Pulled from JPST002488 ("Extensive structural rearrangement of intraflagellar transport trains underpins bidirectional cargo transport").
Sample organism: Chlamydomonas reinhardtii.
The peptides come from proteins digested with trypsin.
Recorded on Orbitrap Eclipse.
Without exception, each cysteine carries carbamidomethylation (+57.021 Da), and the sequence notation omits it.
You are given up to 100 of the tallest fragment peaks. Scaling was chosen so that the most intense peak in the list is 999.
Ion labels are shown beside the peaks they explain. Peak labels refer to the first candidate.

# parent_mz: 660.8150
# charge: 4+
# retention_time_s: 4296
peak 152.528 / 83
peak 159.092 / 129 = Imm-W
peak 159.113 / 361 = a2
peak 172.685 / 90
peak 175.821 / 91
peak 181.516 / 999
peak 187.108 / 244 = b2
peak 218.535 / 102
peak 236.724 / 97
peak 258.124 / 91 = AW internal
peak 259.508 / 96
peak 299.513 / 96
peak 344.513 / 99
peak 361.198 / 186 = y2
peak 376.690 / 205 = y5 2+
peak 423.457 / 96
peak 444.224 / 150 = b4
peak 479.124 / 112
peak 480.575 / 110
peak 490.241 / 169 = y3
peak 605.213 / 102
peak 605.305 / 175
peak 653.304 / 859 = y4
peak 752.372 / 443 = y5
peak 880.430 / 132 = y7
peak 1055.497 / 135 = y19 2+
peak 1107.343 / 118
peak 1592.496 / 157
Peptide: SVAWSPDDSKLISAGMDGAVYEWR - 90%
Elemental formula: C117H174N30O38S | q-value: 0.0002 | Precursor neutral mass: 2639.231 Da | Order not shown by the fragments: S1-V2, A3-W4, P6-D17, G18-A19, W23-R24